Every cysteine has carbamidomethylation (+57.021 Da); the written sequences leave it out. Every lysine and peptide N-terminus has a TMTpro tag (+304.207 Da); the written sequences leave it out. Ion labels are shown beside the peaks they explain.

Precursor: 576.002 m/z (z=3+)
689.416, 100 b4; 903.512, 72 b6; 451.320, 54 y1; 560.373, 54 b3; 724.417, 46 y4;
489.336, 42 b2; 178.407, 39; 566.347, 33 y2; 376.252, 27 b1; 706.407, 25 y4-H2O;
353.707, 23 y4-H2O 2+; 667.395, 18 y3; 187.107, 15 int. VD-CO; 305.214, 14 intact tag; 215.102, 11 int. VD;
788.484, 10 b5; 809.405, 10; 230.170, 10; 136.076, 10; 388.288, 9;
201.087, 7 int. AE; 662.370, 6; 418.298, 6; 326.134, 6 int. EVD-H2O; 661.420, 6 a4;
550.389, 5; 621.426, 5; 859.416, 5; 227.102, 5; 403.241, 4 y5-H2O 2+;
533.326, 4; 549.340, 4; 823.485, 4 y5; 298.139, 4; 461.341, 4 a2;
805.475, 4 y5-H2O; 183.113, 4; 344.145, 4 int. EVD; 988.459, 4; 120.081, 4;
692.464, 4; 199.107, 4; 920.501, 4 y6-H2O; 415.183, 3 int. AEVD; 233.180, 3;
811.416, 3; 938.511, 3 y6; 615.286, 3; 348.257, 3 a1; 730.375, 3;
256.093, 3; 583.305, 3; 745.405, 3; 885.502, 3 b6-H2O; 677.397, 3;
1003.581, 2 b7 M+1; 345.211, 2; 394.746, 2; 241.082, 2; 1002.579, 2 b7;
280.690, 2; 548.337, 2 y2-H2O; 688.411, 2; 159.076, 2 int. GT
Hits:
- AIAEVDVGTDK, probability 0.99
Source protein: DNA-directed RNA polymerase II subunit GRINL1A (POLR2M, P0CAP2) | Species: Homo sapiens | Observed mass: 1724.984 Da

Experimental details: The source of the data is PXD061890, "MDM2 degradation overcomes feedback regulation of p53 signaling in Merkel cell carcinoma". The material is from Homo sapiens. Digestion was done with trypsin. Instrument and fragmentation method: Orbitrap Fusion Lumos, HCD.